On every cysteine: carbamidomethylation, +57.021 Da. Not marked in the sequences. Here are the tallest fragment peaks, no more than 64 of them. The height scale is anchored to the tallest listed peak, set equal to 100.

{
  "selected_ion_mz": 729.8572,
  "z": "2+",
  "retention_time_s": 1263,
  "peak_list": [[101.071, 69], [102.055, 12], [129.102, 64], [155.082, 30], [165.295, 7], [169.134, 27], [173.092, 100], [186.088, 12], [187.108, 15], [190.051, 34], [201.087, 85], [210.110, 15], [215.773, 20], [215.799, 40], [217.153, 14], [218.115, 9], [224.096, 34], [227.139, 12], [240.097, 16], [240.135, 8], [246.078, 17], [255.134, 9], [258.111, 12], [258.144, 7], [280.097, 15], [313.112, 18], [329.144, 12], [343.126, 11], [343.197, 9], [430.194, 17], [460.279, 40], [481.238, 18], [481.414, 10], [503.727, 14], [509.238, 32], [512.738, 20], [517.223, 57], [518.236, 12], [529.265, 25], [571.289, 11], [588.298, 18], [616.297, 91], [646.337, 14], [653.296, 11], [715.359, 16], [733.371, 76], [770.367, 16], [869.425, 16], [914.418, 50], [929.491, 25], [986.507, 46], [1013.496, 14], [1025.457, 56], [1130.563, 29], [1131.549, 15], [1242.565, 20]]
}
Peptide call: AEQGSGPVSGEKDVV
How sure: confident
Other contenders: none
Modifications: none; Elemental formula: C60H99N17O25; Precursor mass error: +0.0 ppm; Share of listed intensity explained: 39%; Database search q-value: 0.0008; Organism: Mus musculus; Neutral mass: 1457.700 Da; Peptide ends: one end was not made by the enzyme; Order taken from the database: A1-E2, G4-S5, P7-V8, G10-E11, K12-D13
Fragment ions:
mz,ion
101.071,imm(Q)
102.055,imm(E)
173.092,a2
201.087,b2
217.153,y2
329.144,b3
343.197,internal KDV
430.194,internal GEKD
460.279,y4
646.337,y6
715.359,y7-H2O
733.371,y7
929.491,y9
986.507,y10
1130.563,y12
1242.565,b13

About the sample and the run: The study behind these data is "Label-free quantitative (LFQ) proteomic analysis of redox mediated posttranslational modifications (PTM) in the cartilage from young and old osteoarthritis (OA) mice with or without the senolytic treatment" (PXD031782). Source species: Mus musculus. The sample: strain: C57BL/6; material: knee joint cartilage; health: osteoarthritis (anterior cruciate ligament transection). The enzyme used for digestion was trypsin. Spectra from Q Exactive HF.